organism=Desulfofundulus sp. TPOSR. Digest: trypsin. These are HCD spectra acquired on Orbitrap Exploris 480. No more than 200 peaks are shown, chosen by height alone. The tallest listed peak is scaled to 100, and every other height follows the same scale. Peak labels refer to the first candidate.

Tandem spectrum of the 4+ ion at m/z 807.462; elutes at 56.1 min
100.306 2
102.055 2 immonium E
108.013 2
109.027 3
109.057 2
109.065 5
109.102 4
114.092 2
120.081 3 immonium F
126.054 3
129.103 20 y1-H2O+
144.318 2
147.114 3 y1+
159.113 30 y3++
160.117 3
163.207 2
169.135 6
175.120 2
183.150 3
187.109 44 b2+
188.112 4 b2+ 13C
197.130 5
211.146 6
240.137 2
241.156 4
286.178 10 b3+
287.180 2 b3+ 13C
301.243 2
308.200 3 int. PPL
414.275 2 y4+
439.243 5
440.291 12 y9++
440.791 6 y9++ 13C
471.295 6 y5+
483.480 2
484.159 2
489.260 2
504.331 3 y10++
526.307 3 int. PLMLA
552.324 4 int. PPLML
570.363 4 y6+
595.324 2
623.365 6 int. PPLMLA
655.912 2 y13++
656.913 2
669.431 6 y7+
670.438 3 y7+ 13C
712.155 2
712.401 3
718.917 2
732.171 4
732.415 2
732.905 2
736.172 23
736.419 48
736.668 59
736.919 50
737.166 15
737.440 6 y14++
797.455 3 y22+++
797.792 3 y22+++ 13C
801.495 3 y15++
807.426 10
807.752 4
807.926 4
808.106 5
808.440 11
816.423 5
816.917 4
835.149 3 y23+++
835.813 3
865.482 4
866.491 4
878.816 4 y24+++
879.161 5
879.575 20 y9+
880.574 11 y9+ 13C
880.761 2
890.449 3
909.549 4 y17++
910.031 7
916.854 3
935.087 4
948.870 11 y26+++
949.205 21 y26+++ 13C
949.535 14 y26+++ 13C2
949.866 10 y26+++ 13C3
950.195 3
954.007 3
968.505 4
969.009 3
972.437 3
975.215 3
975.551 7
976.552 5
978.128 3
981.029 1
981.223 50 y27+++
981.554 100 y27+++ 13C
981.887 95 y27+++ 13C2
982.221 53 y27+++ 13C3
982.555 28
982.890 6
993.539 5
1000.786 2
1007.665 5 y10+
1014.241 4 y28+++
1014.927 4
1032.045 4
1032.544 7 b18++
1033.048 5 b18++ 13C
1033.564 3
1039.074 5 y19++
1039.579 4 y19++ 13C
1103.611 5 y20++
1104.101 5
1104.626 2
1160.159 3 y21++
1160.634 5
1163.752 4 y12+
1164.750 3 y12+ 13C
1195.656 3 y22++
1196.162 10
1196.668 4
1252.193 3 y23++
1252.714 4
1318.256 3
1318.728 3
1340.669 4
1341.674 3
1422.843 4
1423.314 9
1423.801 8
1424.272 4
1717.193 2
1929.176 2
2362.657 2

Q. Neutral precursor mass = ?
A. M = (m/z − 1.00728) × 4 = 3225.819 Da.

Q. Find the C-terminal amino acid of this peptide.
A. It is lysine (K).

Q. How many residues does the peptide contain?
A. 30 residues.

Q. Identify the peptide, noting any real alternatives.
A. SVVPPLMLALEQMSEKYFGVKPLVVGPGIK, probability 99%

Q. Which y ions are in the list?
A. y1, y3, y4, y5, y6, y7, y9, y10, y12, y13, y14, y15, y17, y19, y20, y21, y22, y23, y24, y26, y27 and y28.

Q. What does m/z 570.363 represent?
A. The peak at m/z 570.363 is y6+: the last 6 residues (VGPGIK), charge 1+.